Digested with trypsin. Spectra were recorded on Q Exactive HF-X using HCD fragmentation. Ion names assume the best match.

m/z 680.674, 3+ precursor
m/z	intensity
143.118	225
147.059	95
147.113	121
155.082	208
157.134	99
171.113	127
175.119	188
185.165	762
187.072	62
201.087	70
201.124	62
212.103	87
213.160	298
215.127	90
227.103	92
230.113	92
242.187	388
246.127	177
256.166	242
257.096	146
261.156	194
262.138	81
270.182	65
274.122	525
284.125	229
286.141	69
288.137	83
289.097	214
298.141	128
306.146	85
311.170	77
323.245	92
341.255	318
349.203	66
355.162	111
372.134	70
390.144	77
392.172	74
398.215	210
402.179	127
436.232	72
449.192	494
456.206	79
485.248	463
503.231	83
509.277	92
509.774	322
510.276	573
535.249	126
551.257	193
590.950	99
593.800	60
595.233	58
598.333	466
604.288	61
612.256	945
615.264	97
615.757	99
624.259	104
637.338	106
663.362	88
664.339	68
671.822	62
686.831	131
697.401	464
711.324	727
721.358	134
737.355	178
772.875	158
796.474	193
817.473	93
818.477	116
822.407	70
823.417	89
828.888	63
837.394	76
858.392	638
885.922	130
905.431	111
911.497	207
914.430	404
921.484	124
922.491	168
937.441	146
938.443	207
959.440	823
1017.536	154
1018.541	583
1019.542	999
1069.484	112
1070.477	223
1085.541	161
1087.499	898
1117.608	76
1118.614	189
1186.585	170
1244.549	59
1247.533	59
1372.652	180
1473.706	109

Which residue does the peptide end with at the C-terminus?
K, that is, lysine.

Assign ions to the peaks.
| m/z | ion |
|---|---|
| 147.113 | y1 |
| 261.156 | y3 |
| 398.215 | y4 |
| 485.248 | y5 |
| 598.333 | y6 |
| 697.401 | y7 |
| 349.203 | y7(2+) |
| 796.474 | y8 |
| 911.497 | y9 |
| 1085.541 | y10 |
| 1186.585 | y11 |
| 593.800 | y11(2+) |
| 1372.652 | y13 |
| 686.831 | y13(2+) |
| 1473.706 | y14 |
| 737.355 | y14(2+) |
| 772.875 | y15(2+) |
| 837.394 | y16(2+) |
| 885.922 | y17(2+) |
| 590.950 | y17(3+) |
| 914.430 | y18(2+) |
| 213.160 | b2 |
| 270.182 | b3 |
| 1244.549 | b12 |
| 828.888 | y16-NH3(2+) |
| 905.431 | y18-H2O(2+) |
| 938.443 | b19-H2O(2+) |
| 185.165 | a2 |
| 242.187 | a3 |
| 212.103 | internal-ATG-H2O |
| 230.113 | internal-ATG |
| 284.125 | internal-GPE |
| 298.141 | internal-PEA |
| 355.162 | internal-GPEA |

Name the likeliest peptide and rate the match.
IVGPEATGETC(+71.04)DVVISHGGK
P(correct): 0.90
Could also be: none in contention